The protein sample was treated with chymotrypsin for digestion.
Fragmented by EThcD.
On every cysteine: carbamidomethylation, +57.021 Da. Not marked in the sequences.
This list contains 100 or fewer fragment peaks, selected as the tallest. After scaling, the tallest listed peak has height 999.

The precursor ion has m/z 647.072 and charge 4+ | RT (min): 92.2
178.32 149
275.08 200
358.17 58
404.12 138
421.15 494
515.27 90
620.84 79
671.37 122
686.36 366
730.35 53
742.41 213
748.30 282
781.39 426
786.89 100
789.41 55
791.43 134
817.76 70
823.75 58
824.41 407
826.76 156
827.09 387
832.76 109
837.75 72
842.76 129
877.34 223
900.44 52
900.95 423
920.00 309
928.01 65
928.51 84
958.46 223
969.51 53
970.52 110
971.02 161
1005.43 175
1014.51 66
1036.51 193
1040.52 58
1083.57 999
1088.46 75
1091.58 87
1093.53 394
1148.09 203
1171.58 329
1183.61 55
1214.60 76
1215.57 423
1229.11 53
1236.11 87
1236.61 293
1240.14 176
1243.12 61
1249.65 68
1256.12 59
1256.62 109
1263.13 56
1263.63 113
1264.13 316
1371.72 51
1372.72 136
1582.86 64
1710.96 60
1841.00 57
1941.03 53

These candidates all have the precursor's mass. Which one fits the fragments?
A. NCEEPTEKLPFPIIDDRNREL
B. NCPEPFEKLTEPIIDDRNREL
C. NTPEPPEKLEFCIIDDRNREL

A, that is, NCEEPTEKLPFPIIDDRNREL.

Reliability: almost certain, 99%
Assigned peaks: y10++ = 620.84; y15++ = 928.01; y18++ = 1091.58; y20++ = 1236.11; y20+++ = 824.41; z4 = 515.27; z5 = 671.37; z8 = 1014.51; z11 = 1371.72; z11++ = 686.36; z13++ = 791.43; z15++ = 920.00; z16++ = 970.52; z18++ = 1083.57; z19++ = 1148.09; b2 = 275.08; b3 = 404.12; c3 = 421.15; c6 = 748.30; c7 = 877.34; c8 = 1005.43; c10 = 1215.57; c12++ = 730.35; c13++ = 786.89; c15++ = 900.95; c16++ = 958.46; c17++ = 1036.51; c18++ = 1093.53; c19++ = 1171.58; c19+++ = 781.39; z11+H = 1372.72; z13+H = 1582.86; z14+H = 1710.96; y15++ M+1 = 928.51; z16++ M+1 = 971.02